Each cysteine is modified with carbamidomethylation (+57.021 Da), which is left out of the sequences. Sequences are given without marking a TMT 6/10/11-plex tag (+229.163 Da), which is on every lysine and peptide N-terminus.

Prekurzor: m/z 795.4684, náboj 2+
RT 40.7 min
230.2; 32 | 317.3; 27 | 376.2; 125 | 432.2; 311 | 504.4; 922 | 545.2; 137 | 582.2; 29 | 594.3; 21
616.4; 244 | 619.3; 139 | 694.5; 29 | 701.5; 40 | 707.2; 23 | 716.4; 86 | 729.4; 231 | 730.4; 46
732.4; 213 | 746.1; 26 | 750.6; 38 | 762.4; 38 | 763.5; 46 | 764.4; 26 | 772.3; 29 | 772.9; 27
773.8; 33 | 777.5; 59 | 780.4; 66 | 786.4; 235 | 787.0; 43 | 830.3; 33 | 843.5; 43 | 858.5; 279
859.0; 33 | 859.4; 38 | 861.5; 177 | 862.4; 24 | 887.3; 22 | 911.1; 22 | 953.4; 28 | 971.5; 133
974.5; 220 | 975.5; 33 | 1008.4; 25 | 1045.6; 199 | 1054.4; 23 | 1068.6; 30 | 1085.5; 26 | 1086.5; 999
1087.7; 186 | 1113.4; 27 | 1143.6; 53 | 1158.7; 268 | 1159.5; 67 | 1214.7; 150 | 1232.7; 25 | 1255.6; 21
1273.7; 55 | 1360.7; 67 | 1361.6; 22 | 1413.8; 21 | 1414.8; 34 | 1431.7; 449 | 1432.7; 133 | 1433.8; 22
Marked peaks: y1 376.2, y3 504.4, y4 619.3, y5 732.4, y6 861.5, y7 974.5, y8 1045.6, y9 1158.7, y10 1273.7, b1 317.3, b2 432.2, b3 545.2, b4 616.4, b5 729.4, b6 858.5, b7 971.5, b8 1086.5, b9 1143.6, b10 1214.7, y6-H2O 843.5, y10-H2O 1255.6, b8-H2O 1068.6, a5 701.5, prec-H2O 2+ 786.4, b5 M+1 730.4, y6 M+1 862.4, y7 M+1 975.5, b8 M+1 1087.7
Proposed peptide: SDLALELDGAK
Probability: 99%
Alternatives: n/a
PTMs: only the fixed ones; Elemental formula: C64[13C]8H122N14[15N]2O23; Calculated mass: 1588.9078 Da; Precursor error: +9.1 ppm; From protein: Bacterioferritin (bfr, P0ABD3); Residues: 89-99; Taxon: Escherichia coli; Observed mass: 1588.922 Da; Residues whose order the peaks leave open: none

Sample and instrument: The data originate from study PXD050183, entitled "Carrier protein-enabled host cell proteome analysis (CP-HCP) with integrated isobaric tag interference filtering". Organism: Escherichia coli. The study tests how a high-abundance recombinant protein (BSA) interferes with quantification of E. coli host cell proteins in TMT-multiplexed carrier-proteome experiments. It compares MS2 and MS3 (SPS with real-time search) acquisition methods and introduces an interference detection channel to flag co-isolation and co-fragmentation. Experimental condition: strain: DH5-alpha; material: cell lysate digest; medium: LB broth. The protease used was trypsin. Instrument: Orbitrap Fusion (fragmentation by CID). Fragment tolerance: 0.5 m/z.